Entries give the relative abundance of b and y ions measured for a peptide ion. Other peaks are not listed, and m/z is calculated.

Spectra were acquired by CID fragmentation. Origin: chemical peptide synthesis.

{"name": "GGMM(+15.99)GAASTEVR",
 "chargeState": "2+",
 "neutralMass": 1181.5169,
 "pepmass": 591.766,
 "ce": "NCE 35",
 "ms2": [[175.12, 39, "y1"], [246.09, 36, "b3"], [274.19, 274, "y2"], [367.20, 1, "y7 2+"], [393.13, 155, "b4"], [403.23, 133, "y3"], [450.15, 97, "b5"], [469.22, 224, "y9 2+"], [504.28, 295, "y4"], [521.18, 370, "b6"], [534.74, 279, "y10 2+"], [563.26, 21, "y11 2+"], [662.35, 1000, "y6"], [679.25, 109, "b8"], [733.38, 309, "y7"], [780.30, 40, "b9"], [790.41, 803, "y8"], [909.34, 69, "b10"], [937.44, 51, "y9"], [1008.41, 105, "b11"], [1068.48, 1, "y10"]]}

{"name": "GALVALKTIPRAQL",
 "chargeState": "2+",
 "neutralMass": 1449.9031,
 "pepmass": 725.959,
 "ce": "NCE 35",
 "ms2": [[242.15, 62, "b3"], [260.16, 1, "y2"], [327.22, 5, "b7 2+"], [331.20, 3, "y3"], [341.22, 49, "b4"], [412.26, 181, "b5"], [434.29, 1, "b9 2+"], [463.79, 28, "y8 2+"], [487.30, 21, "y4"], [520.33, 33, "y9 2+"], [525.34, 231, "b6"], [555.85, 65, "y10 2+"], [560.86, 33, "b11 2+"], [584.35, 662, "y5"], [596.38, 23, "b12 2+"], [605.39, 124, "y11 2+"], [653.43, 39, "b7"], [660.41, 121, "b13 2+"], [661.93, 61, "y12 2+"], [697.44, 302, "y6"], [697.45, 302, "y13 2+"], [754.48, 156, "b8"], [798.48, 1000, "y7"], [867.57, 146, "b9"], [926.58, 548, "y8"], [964.62, 5, "b10"], [1039.66, 250, "y9"], [1110.70, 198, "y10"], [1120.72, 6, "b11"], [1191.76, 13, "b12"], [1209.77, 19, "y11"], [1322.85, 1, "y12"]]}

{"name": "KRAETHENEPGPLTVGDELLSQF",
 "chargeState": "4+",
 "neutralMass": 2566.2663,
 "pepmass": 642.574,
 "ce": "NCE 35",
 "ms2": [[196.12, 1, "b5 3+"], [243.15, 3, "b4 2+"], [284.82, 2, "b7 3+"], [285.20, 2, "b2"], [294.14, 34, "y2"], [356.24, 3, "b3"], [362.20, 1, "b6 2+"], [381.18, 95, "y3"], [398.20, 2, "b10 3+"], [417.20, 6, "b11 3+"], [426.72, 6, "b7 2+"], [449.55, 39, "b12 3+"], [483.74, 4, "b8 2+"], [485.28, 5, "b4"], [487.25, 45, "b13 3+"], [494.26, 96, "y4"], [520.93, 197, "b14 3+"], [548.26, 487, "b9 2+"], [586.33, 7, "b5"], [607.34, 67, "y5"], [611.30, 95, "b17 3+"], [625.30, 61, "b11 2+"], [654.32, 190, "b18 3+"], [692.01, 400, "b19 3+"], [723.39, 41, "b6"], [730.37, 1000, "b13 2+"], [736.39, 21, "y6"], [758.72, 260, "b21 3+"], [780.89, 212, "b14 2+"], [813.73, 17, "y22 3+"], [830.43, 76, "b15 2+"], [851.41, 73, "y7"], [852.43, 40, "b7"], [858.94, 21, "b16 2+"], [908.44, 220, "y8"], [916.45, 21, "b17 2+"], [966.48, 1, "b8"], [980.97, 18, "b18 2+"], [991.48, 3, "y18 2+"], [1007.50, 32, "y9"], [1037.51, 59, "b19 2+"], [1094.06, 4, "b20 2+"], [1095.52, 2, "b9"], [1108.55, 10, "y10"], [1137.57, 1, "b21 2+"], [1221.64, 1, "y11"], [1249.59, 1, "b11"], [1318.69, 1, "y12"]]}

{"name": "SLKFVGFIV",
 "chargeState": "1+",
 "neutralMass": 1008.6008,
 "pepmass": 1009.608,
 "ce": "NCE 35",
 "ms2": [[329.22, 11, "b3"], [435.26, 3, "y4"], [476.29, 95, "b4"], [534.33, 20, "y5"], [575.36, 204, "b5"], [632.38, 98, "b6"], [681.40, 65, "y6"], [779.45, 464, "b7"], [809.49, 97, "y7"], [892.53, 1000, "b8"], [922.58, 1, "y8"]]}

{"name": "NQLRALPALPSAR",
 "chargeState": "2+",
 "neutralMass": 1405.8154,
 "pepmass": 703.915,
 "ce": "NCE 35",
 "ms2": [[243.11, 89, "b2"], [246.16, 21, "y2"], [333.19, 26, "y3"], [348.71, 4, "b6 2+"], [356.19, 66, "b3"], [356.21, 66, "y7 2+"], [397.24, 17, "b7 2+"], [430.24, 259, "y4"], [432.76, 38, "b8 2+"], [448.27, 6, "y9 2+"], [489.30, 31, "b9 2+"], [512.29, 181, "b4"], [526.32, 74, "y10 2+"], [543.32, 72, "y5"], [581.34, 11, "b11 2+"], [582.86, 195, "y11 2+"], [583.33, 195, "b5"], [614.36, 31, "y6"], [646.89, 94, "y12 2+"], [696.42, 287, "b6"], [711.41, 807, "y7"], [793.47, 23, "b7"], [824.50, 285, "y8"], [864.51, 229, "b8"], [895.54, 535, "y9"], [977.59, 1000, "b9"], [1051.64, 12, "y10"], [1074.64, 59, "b10"], [1161.67, 69, "b11"], [1164.72, 4, "y11"], [1232.71, 304, "b12"], [1292.78, 2, "y12"]]}

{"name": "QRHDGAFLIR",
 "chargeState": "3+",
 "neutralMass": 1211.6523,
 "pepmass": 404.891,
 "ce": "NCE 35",
 "ms2": [[143.09, 4, "b2 2+"], [175.12, 257, "y1"], [201.15, 32, "y3 2+"], [211.62, 81, "b3 2+"], [269.13, 344, "b4 2+"], [274.68, 335, "y4 2+"], [285.17, 71, "b2"], [288.20, 570, "y2"], [297.64, 415, "b5 2+"], [310.20, 206, "y5 2+"], [333.16, 674, "b6 2+"], [338.71, 34, "y6 2+"], [396.22, 195, "y7 2+"], [401.29, 249, "y3"], [422.23, 112, "b3"], [463.24, 207, "b8 2+"], [464.75, 193, "y8 2+"], [519.78, 39, "b9 2+"], [537.25, 41, "b4"], [542.80, 61, "y9 2+"], [548.36, 1000, "y4"], [594.27, 38, "b5"], [619.39, 204, "y5"], [665.31, 149, "b6"], [676.41, 470, "y6"], [791.44, 46, "y7"], [812.38, 17, "b7"], [925.46, 7, "b8"], [1038.55, 1, "b9"]]}

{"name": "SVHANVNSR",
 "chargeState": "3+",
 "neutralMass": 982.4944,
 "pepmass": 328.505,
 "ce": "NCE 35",
 "ms2": [[162.59, 6, "b3 2+"], [175.12, 205, "y1"], [187.11, 86, "b2"], [188.60, 95, "y3 2+"], [198.11, 16, "b4 2+"], [238.13, 173, "y4 2+"], [255.13, 60, "b5 2+"], [262.15, 502, "y2"], [295.16, 65, "y5 2+"], [304.66, 465, "b6 2+"], [324.17, 16, "b3"], [330.67, 18, "y6 2+"], [361.68, 117, "b7 2+"], [376.19, 1000, "y3"], [395.20, 80, "b4"], [405.20, 65, "b8 2+"], [448.74, 55, "y8 2+"], [475.26, 66, "y4"], [509.25, 221, "b5"], [589.31, 4, "y5"], [608.32, 79, "b6"], [722.36, 2, "b7"]]}

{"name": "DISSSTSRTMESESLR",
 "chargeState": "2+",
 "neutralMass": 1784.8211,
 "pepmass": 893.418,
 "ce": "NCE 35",
 "ms2": [[288.20, 4, "y2"], [316.15, 4, "b3"], [375.24, 62, "y3"], [403.18, 2, "b4"], [468.23, 1, "b9 2+"], [490.21, 1, "b5"], [504.28, 7, "y4"], [554.77, 8, "y9 2+"], [591.26, 159, "b6"], [591.31, 159, "y5"], [598.27, 14, "b11 2+"], [598.29, 14, "y10 2+"], [641.78, 2, "b12 2+"], [648.81, 10, "y11 2+"], [678.29, 2, "b7"], [692.33, 16, "y12 2+"], [706.30, 2, "b13 2+"], [720.35, 26, "y6"], [735.85, 19, "y13 2+"], [749.82, 4, "b14 2+"], [779.36, 23, "y14 2+"], [806.36, 7, "b15 2+"], [834.40, 28, "b8"], [835.90, 1000, "y15 2+"], [851.39, 42, "y7"], [935.44, 13, "b9"], [952.44, 84, "y8"], [1066.48, 22, "b10"], [1108.54, 2, "y9"], [1195.53, 141, "b11"], [1195.57, 141, "y10"], [1282.56, 12, "b12"], [1296.62, 16, "y11"], [1383.65, 16, "y12"], [1411.60, 83, "b13"], [1470.69, 1, "y13"], [1498.63, 18, "b14"], [1611.72, 34, "b15"]]}

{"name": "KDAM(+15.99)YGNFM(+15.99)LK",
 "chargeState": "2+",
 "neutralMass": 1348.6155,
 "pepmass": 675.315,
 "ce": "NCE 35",
 "ms2": [[244.13, 108, "b2"], [260.20, 186, "y2"], [313.14, 5, "b5 2+"], [315.17, 76, "b3"], [363.19, 11, "y6 2+"], [407.23, 211, "y3"], [444.72, 46, "y7 2+"], [462.20, 91, "b4"], [472.20, 108, "b8 2+"], [518.24, 79, "y8 2+"], [545.72, 158, "b9 2+"], [553.75, 12, "y9 2+"], [554.30, 191, "y4"], [625.27, 344, "b5"], [668.34, 170, "y5"], [682.29, 20, "b6"], [725.37, 677, "y6"], [796.33, 125, "b7"], [888.43, 708, "y7"], [943.40, 173, "b8"], [1035.46, 166, "y8"], [1090.43, 333, "b9"], [1106.50, 556, "y9"], [1203.52, 431, "b10"], [1221.53, 1000, "y10"]]}

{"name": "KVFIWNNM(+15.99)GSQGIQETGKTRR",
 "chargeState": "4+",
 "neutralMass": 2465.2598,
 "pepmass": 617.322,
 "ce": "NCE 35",
 "ms2": [[175.12, 7, "y1"], [188.12, 2, "b3 2+"], [228.17, 19, "b2"], [240.15, 7, "y6 3+"], [283.16, 3, "y7 3+"], [309.20, 10, "y5 2+"], [325.85, 5, "y8 3+"], [331.22, 11, "y2"], [337.70, 13, "b5 2+"], [363.54, 3, "y9 3+"], [375.24, 67, "b3"], [382.55, 16, "y10 3+"], [394.73, 9, "b6 2+"], [424.24, 12, "y7 2+"], [425.24, 26, "y11 3+"], [432.27, 10, "y3"], [451.75, 63, "b7 2+"], [454.25, 30, "y12 3+"], [473.26, 49, "y13 3+"], [488.27, 328, "y8 2+"], [488.32, 328, "b4"], [522.27, 115, "y14 3+"], [525.27, 257, "b8 2+"], [544.81, 52, "y9 2+"], [560.28, 326, "y15 3+"], [560.36, 326, "y4"], [573.32, 431, "y10 2+"], [597.29, 304, "b10 2+"], [598.30, 367, "y16 3+"], [637.35, 330, "y11 2+"], [674.40, 131, "b5"], [680.87, 193, "y12 2+"], [689.83, 27, "b12 2+"], [698.02, 185, "y18 3+"], [709.38, 1000, "y13 2+"], [712.69, 27, "b19 3+"], [718.43, 21, "y6"], [746.37, 32, "b13 2+"], [747.04, 198, "y19 3+"], [764.72, 61, "b20 3+"], [780.06, 177, "y20 3+"], [782.90, 182, "y14 2+"], [788.45, 117, "b6"], [810.40, 25, "b14 2+"], [839.92, 158, "y15 2+"], [847.47, 19, "y7"], [896.94, 25, "y16 2+"], [902.49, 64, "b7"], [925.45, 7, "b16 2+"], [975.53, 3, "y8"], [989.98, 23, "y17 2+"], [1049.52, 11, "b8"], [1068.53, 2, "b19 2+"], [1088.62, 1, "y9"], [1106.55, 10, "b9"], [1146.58, 1, "b20 2+"], [1193.58, 3, "b10"]]}

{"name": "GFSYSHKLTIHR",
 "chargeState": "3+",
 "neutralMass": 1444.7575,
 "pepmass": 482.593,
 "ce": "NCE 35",
 "ms2": [[175.12, 21, "y1"], [205.10, 63, "b2"], [213.13, 3, "y3 2+"], [263.66, 6, "y4 2+"], [292.13, 27, "b3"], [312.18, 27, "y2"], [320.20, 21, "y5 2+"], [384.25, 30, "y6 2+"], [404.19, 8, "b7 2+"], [425.26, 45, "y3"], [452.78, 41, "y7 2+"], [455.19, 14, "b4"], [460.73, 71, "b8 2+"], [496.29, 91, "y8 2+"], [511.26, 27, "b9 2+"], [526.31, 83, "y4"], [542.22, 4, "b5"], [567.80, 9, "b10 2+"], [577.83, 148, "y9 2+"], [621.34, 1000, "y10 2+"], [636.33, 55, "b11 2+"], [639.39, 41, "y5"], [679.28, 12, "b6"], [694.88, 4, "y11 2+"], [767.49, 11, "y6"], [807.38, 12, "b7"], [904.55, 2, "y7"], [920.46, 2, "b8"], [991.58, 1, "y8"], [1021.51, 1, "b9"], [1134.59, 1, "b10"]]}